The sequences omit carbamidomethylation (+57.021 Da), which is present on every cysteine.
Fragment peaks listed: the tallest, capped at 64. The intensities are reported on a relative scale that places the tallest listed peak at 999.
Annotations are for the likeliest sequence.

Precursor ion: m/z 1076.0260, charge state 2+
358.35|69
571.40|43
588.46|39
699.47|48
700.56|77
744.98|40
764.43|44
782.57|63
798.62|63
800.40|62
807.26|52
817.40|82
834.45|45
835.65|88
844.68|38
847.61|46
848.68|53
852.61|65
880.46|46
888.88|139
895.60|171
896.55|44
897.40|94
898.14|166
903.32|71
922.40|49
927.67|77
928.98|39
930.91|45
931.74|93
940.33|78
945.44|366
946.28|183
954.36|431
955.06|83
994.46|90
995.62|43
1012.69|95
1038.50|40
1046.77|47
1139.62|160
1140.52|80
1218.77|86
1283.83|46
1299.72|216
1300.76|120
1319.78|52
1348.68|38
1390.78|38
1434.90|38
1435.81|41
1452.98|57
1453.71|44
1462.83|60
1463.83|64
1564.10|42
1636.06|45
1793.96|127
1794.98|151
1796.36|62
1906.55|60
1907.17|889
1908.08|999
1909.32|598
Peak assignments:
ion	m/z
y3 +LPE	358.35
y6 +KNV	699.47
y7 +V	798.62
y8 +E	927.67
y10 +PD	1139.62
y11 +C	1299.72
y12 +Y	1462.83
b6	588.46
b8 +TY	852.61
b9 +C	1012.69
b13	1452.98
b16 +KNV	1793.96
b16 2+	897.40
b17 +L	1907.17
b17 2+	954.36
b8-H2O	834.45
b8-NH3	835.65
b9-H2O	994.46
b13-H2O	1434.90
b13-NH3	1435.81
y10 isotope	1140.52
y11 isotope	1300.76
y12 isotope	1463.83
b16 isotope	1794.98
b17 isotope	1908.08
Peptide: ANLFAATYCPDEVKNVLPE
Chance of being right: 0.99
Modifications: only the fixed ones; Theoretical neutral mass: 2150.0354 Da; Precursor error: +0.9 ppm; Intensity explained: 55%; Source protein: Probable coatomer subunit beta' (sec27, O42937); Organism: Schizosaccharomyces pombe

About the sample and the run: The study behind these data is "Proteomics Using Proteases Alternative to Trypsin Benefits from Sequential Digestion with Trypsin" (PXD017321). The biological material was derived from Schizosaccharomyces pombe OY26. The sample: strain: oy26; material: whole cell lysate; extract: in-gel digest with GluC. The sample was digested using Glu-C. Which instrument and fragmentation? LTQ Orbitrap Elite and CID. Low-resolution MS/MS; allow 0.5 m/z on fragment masses.